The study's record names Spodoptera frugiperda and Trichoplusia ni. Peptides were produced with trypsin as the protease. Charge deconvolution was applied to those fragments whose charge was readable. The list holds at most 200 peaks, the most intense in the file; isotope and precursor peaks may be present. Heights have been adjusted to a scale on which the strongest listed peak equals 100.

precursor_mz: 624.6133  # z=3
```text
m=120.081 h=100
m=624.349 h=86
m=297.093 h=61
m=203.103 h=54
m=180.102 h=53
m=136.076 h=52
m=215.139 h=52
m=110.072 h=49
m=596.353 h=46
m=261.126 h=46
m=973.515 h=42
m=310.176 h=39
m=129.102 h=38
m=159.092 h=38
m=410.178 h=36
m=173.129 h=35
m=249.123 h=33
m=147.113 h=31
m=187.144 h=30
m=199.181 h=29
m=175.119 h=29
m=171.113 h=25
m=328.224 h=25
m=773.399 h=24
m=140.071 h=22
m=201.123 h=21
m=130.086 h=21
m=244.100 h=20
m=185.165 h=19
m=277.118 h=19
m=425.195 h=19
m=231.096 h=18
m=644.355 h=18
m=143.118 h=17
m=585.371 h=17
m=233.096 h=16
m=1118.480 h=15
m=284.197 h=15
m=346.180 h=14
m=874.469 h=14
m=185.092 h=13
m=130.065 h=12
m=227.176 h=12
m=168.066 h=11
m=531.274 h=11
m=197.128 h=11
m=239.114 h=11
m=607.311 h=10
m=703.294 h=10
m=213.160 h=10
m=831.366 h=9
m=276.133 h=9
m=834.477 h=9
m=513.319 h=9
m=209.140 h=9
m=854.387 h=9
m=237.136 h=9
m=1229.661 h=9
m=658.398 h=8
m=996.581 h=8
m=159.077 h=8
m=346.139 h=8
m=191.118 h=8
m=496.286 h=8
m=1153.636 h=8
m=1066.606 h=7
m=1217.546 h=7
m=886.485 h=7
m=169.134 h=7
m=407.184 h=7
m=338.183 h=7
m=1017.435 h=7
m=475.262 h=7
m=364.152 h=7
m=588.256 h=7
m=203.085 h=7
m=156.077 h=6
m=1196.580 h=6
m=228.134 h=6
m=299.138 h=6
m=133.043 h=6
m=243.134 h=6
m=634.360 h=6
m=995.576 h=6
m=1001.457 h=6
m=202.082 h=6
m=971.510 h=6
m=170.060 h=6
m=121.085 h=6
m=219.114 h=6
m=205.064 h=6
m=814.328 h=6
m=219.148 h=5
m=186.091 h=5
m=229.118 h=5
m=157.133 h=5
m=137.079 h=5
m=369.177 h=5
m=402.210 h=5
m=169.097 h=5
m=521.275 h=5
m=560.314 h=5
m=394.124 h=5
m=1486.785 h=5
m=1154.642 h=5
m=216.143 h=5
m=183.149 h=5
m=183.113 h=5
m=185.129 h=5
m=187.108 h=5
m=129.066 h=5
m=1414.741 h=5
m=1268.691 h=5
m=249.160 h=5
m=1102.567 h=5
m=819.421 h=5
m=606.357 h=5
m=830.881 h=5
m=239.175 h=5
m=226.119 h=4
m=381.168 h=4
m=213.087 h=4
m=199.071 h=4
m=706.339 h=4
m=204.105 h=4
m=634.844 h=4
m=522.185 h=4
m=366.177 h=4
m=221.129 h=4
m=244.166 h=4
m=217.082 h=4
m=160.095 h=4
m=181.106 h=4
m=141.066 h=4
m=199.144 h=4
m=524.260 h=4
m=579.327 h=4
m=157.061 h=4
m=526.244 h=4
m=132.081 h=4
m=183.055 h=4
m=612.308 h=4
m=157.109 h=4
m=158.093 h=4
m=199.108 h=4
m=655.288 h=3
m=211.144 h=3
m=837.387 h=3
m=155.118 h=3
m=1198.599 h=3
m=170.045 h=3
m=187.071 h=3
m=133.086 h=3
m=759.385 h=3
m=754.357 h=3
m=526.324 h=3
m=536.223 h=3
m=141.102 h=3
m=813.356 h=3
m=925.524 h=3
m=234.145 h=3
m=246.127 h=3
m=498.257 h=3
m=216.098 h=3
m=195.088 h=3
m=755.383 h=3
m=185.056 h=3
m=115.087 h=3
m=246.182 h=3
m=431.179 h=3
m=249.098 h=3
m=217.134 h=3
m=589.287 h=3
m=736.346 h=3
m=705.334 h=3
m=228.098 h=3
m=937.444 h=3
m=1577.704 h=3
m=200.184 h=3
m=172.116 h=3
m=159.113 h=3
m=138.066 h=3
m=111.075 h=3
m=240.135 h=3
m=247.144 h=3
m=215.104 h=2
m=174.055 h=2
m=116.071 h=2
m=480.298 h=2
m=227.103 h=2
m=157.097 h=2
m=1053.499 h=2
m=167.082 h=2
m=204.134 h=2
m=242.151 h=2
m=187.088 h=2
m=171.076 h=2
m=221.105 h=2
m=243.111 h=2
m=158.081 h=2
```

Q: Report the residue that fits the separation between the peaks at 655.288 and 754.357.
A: Gap 99.069: valine (V), residue mass 99.068.

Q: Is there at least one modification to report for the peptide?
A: Modifications to report: none.

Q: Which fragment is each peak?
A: 147.11 [y1] | 310.18 [y2] | 425.20 [y3] | 703.29 [y5] | 831.37 [y6] | 1017.44 [y7] | 1118.48 [y8] | 1217.55 [y9] | 231.10 [b2] | 655.29 [b5] | 754.36 [b6] | 129.10 [y1-H2O] | 130.09 [y1-NH3] | 814.33 [y6-NH3] | 213.09 [b2-H2O] | 736.35 [b6-H2O] | 837.39 [b7-H2O] | 203.10 [a2] | 338.18 [internal THV] | 394.12 [internal DYD] | 522.19 [internal QDYD] | 524.26 [internal WTHV] | 110.07 [imm. H] | 136.08 [imm. Y] | 159.09 [imm. W] | 111.08 [imm. H isotope] | 137.08 [imm. Y isotope] | 160.10 [imm. W isotope] | 204.11 [a2 isotope]

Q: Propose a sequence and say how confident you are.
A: {"TEWTHVTWQDYDYK": "99%"}

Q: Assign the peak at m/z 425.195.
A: Peak at m/z 425.195, assigned y3: the last 3 residues (DYK), charge 1+.